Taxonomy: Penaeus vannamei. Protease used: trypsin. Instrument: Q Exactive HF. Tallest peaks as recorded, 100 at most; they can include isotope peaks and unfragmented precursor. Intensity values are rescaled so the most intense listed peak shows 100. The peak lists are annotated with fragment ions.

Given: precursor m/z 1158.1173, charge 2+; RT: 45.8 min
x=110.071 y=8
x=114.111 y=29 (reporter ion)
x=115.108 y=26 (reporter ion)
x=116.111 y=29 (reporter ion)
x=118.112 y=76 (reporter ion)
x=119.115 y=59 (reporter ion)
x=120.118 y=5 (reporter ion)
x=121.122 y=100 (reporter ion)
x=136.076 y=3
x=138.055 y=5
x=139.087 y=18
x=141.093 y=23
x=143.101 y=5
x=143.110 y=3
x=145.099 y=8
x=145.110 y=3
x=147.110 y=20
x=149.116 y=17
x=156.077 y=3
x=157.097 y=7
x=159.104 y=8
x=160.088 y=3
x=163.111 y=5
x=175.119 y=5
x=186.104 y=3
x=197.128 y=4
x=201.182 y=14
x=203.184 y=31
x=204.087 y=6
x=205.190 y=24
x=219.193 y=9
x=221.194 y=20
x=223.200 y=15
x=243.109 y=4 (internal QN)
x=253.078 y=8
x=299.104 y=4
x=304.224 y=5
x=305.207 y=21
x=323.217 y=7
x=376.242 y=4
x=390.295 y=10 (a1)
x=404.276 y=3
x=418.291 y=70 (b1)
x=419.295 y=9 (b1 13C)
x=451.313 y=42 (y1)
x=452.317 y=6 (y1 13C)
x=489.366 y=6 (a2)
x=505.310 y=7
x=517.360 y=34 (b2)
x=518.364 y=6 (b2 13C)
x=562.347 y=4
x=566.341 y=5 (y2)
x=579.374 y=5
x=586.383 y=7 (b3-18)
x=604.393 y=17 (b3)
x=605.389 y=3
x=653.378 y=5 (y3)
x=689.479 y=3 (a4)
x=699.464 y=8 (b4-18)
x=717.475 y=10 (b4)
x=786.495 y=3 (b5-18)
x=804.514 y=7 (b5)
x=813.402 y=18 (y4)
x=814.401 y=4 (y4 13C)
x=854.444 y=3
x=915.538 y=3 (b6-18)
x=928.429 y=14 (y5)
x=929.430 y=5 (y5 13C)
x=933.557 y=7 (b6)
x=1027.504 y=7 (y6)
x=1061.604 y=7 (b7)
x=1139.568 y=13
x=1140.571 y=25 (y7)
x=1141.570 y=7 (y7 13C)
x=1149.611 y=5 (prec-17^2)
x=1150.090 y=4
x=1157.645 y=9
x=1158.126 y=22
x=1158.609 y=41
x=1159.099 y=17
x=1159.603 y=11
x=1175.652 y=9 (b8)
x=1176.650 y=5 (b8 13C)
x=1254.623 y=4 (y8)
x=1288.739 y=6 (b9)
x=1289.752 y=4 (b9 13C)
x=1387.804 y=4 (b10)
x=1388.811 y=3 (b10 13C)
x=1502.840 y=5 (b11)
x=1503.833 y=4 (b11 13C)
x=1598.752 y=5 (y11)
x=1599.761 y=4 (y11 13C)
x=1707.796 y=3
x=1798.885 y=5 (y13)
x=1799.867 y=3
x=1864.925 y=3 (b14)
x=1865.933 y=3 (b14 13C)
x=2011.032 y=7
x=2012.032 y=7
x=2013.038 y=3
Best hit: (itraq8)-LVSLSEQNLVDC(cam)SDK(itraq8) [confident]
Mods: an iTRAQ 8-plex tag on the N-terminus, carbamidomethylation on C12 and an iTRAQ 8-plex tag on K15 | Calculated mass: 2314.2300 Da | Precursor mass error: -4.3 ppm | Backbone bonds with an ion: 14 of 14 | Measured neutral mass: 2314.220 Da